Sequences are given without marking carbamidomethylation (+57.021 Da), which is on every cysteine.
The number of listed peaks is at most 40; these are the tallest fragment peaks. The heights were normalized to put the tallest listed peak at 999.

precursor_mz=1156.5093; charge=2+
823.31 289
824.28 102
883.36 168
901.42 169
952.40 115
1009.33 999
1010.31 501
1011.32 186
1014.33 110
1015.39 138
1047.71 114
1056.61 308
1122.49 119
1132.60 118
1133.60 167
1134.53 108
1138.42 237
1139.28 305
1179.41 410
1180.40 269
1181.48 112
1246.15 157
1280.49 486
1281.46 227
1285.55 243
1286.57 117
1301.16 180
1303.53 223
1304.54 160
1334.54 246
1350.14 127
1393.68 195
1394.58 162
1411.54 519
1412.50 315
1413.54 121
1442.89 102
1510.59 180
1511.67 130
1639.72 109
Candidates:
* TVGEASQEVMTGIGETADDMDR: strong, 90%
Theoretical neutral mass: 2310.9944 Da
Precursor error: +4.2 ppm
Backbone bonds with an ion: 10 of 21
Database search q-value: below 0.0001
Observed mass: 2311.004 Da
Assigned peaks:
823.31  y7
824.28  y7 isotope
883.36  b9-H2O
901.42  b9
952.40  y8
1009.33  y9
1010.31  y9 isotope
1014.33  b10-H2O
1015.39  b10-NH3
1056.61  y20++
1122.49  y10
1133.60  b11
1134.53  b11 isotope
1179.41  y11
1180.40  y11 isotope
1280.49  y12
1281.46  y12 isotope
1285.55  b13-H2O
1303.53  b13
1304.54  b13 isotope
1411.54  y13
1412.50  y13 isotope
1510.59  y14
1511.67  y14 isotope
1639.72  y15

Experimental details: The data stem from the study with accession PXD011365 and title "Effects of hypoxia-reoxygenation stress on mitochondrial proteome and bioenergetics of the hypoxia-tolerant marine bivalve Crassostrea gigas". Organism of origin: Magallana gigas. The sample: material: gill mitochondria; extract: phosphoprotein-enriched mitochondrial proteins. enzyme=trypsin. Fragment tolerance: 0.5 m/z.